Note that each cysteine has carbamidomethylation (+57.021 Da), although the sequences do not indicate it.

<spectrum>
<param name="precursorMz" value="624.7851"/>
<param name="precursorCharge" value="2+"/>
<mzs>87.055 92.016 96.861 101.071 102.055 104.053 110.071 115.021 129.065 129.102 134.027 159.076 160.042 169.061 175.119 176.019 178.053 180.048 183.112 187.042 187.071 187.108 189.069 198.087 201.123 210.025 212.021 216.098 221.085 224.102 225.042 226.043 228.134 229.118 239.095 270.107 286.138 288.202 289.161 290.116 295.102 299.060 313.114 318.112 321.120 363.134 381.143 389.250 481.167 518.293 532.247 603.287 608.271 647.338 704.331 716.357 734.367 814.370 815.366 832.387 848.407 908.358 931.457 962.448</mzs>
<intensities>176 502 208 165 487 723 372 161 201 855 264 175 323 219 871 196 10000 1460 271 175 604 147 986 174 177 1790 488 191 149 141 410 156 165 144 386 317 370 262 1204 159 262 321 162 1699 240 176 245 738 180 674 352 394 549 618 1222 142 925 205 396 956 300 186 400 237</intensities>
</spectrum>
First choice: MGEVQTAQDNR
Estimated confidence: confident
PTMs: none | Monoisotopic mass: 1247.5564 Da | Explained intensity: 28% | Backbone bonds with an ion: 8 of 10 | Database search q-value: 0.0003 | Source protein: Deuterosome assembly protein 1 (Deup1, Q7M6Y5) | Protein positions: 299-309 | Observed mass: 1247.556 Da | Stretches of unproven order: M1-G2, Q8-D9
Peak annotations:
| m/z | ion |
|---|---|
| 175.119 | y1 |
| 289.161 | y2 |
| 532.247 | y4 |
| 603.287 | y5 |
| 704.331 | y6 |
| 832.387 | y7 |
| 931.457 | y8 |
| 189.069 | b2 |
| 318.112 | b3 |
| 815.366 | y7-NH3 |
| 290.116 | a3 |
| 286.138 | int. GEV |
| 87.055 | imm N |
| 101.071 | imm Q |
| 102.055 | imm E |
| 104.053 | imm M |

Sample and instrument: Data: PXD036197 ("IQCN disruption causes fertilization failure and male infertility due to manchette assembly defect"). The sample was taken from Mus musculus. The sample: strain: C57BL/6J; material: testis; time: 8 weeks of age; extract: calmodulin immunoprecipitation eluate. Protein cleavage by trypsin. These spectra were measured on Q Exactive HF. The software merged each recognised isotope cluster into one peak at charge 1.